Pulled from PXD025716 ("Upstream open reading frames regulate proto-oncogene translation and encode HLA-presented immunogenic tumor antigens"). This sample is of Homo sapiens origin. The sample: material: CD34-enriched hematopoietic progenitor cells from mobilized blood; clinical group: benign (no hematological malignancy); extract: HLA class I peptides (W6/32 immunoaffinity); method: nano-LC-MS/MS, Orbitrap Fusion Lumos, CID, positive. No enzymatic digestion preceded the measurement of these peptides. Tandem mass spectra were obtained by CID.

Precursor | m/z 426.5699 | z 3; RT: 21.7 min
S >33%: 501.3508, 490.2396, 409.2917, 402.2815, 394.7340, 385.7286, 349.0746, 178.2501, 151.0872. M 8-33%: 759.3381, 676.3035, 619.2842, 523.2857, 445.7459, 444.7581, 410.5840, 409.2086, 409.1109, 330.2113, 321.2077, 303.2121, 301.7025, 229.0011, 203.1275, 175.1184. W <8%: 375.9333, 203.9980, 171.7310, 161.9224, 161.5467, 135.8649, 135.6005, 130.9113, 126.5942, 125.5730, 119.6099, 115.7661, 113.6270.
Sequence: RFADEGTVVKR (prob. 99%)
Intensity explained: 43%; Bond coverage: 7 of 10; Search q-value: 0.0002; Stretches of unproven order: R1-D4
Fragment annotation: y(1) (175.12) | y(2) (303.21) | y(3) (402.28) | y(4) (501.35) | y(5)²⁺ (301.70) | y(6)²⁺ (330.21) | y(7)²⁺ (394.73) | b(4) (490.24) | b(5) (619.28) | b(6) (676.30) | y(6)-H2O²⁺ (321.21) | y(7)-H2O²⁺ (385.73) | b(7)-H2O (759.34)